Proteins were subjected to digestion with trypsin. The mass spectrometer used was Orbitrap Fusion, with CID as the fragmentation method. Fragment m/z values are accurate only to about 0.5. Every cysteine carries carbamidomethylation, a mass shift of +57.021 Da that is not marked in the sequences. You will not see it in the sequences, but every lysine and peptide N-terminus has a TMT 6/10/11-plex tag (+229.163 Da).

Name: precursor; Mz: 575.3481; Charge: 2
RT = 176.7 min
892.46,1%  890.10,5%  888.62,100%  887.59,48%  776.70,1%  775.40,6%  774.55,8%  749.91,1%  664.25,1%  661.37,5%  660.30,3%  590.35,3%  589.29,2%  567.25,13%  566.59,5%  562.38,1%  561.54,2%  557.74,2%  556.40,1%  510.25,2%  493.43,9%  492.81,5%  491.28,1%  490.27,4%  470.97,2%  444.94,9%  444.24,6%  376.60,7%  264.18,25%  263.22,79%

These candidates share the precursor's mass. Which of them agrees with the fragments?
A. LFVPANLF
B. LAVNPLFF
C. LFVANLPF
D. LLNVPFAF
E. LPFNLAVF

C fits best. How many b and y ions does each candidate match? 4 for A, 0 for B, 8 for C, 0 for D and 0 for E.

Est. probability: 98%
Labelled peaks: y2 at 263.22, precursor-H2O^2+ at 566.59, precursor-NH3^2+ at 567.25, b3 at 589.29, b5 at 774.55, b6 at 887.59